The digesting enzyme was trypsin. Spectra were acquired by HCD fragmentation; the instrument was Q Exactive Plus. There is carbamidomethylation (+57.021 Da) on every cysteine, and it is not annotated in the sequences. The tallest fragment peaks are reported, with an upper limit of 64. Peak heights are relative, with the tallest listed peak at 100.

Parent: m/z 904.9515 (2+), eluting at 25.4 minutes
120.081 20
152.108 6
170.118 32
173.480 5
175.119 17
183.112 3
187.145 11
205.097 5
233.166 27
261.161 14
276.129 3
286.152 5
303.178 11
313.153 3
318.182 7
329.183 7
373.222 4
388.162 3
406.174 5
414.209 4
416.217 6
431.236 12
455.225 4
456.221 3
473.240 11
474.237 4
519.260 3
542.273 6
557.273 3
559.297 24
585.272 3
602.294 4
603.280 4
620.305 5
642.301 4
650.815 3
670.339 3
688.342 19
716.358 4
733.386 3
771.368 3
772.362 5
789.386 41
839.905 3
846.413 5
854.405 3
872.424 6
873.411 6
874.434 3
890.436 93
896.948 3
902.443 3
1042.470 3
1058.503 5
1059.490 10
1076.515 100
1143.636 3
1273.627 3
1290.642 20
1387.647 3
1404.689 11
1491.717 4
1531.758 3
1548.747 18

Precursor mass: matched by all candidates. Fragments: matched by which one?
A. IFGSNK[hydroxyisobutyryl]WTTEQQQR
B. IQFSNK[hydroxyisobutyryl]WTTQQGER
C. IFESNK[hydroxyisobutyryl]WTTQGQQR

Candidate A.

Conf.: good, 90%
Annotated peaks: [(1076.515, "y8"), (890.436, "y7"), (789.386, "y6"), (233.166, "a2"), (559.297, "y4"), (120.081, "immonium F"), (1290.642, "y9"), (688.342, "y5"), (1548.747, "y12"), (175.119, "y1"), (261.161, "b2"), (431.236, "y3"), (473.240, "internal GSNK[hydroxyisobutyryl]"), (1404.689, "y10"), (303.178, "y2"), (1059.490, "y8-NH3"), (329.183, "internal NK[hydroxyisobutyryl]"), (318.182, "b3"), (872.424, "y7-H2O"), (416.217, "internal SNK[hydroxyisobutyryl]"), (873.411, "y7-NH3"), (542.273, "y4-NH3"), (1058.503, "y8-H2O"), (205.097, "internal FG"), (406.174, "internal FGSN"), (286.152, "y2-NH3"), (772.362, "y6-NH3"), (602.294, "internal SNK[hydroxyisobutyryl]W"), (1491.717, "y11"), (716.358, "b6-NH3"), (414.209, "y3-NH3"), (733.386, "b6"), (519.260, "b5"), (1273.627, "y9-NH3"), (839.905, "y13-NH3 2+"), (902.443, "b7-NH3")]